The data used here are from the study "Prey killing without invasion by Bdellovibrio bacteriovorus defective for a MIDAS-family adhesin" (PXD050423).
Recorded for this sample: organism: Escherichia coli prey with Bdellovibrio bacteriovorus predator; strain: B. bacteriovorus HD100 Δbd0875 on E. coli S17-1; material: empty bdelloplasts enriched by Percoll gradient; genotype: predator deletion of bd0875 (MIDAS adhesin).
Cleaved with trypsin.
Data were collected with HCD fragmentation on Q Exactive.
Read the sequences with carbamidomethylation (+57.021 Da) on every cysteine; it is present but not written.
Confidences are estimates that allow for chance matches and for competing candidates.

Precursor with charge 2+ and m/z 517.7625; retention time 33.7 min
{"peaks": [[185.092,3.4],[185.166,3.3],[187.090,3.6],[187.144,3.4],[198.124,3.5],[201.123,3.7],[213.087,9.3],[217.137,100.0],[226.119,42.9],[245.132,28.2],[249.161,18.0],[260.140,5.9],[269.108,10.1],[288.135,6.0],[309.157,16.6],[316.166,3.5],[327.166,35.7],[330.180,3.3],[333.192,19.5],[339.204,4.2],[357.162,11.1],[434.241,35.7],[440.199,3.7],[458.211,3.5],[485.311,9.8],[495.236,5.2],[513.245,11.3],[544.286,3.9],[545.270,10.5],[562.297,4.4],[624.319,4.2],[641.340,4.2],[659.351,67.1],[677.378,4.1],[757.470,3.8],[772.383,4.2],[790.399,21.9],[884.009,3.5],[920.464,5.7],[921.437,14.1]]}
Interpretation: IMMPQTWK
Confidence: confident, 99%
Other contenders: none close
Molecular formula: C47H75N11O11S2 | Theoretical neutral mass: 1033.5089 Da | Precursor error: +1.5 ppm | Matched intensity: 82% | Backbone bonds with an ion: 6 of 7 | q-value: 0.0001 | Neutral mass: 1033.510 Da | Order not fixed by the main ion series: W7-K8
Assignments: 217.137 a2; 659.351 y5; 226.119 internal PQ; 327.166 internal PQT; 434.241 y3; 245.132 b2; 790.399 y6; 333.192 y2; 309.157 internal PQT-H2O; 921.437 y7; 513.245 internal PQTW; 357.162 internal MPQ; 545.270 y4-NH3; 288.135 internal TW; 260.140 internal TW-CO; 562.297 y4; 641.340 y5-H2O; 772.383 y6-H2O; 544.286 y4-H2O; 458.211 internal MPQT; 316.166 y2-NH3; 198.124 internal PQ-CO; 330.180 y5 2+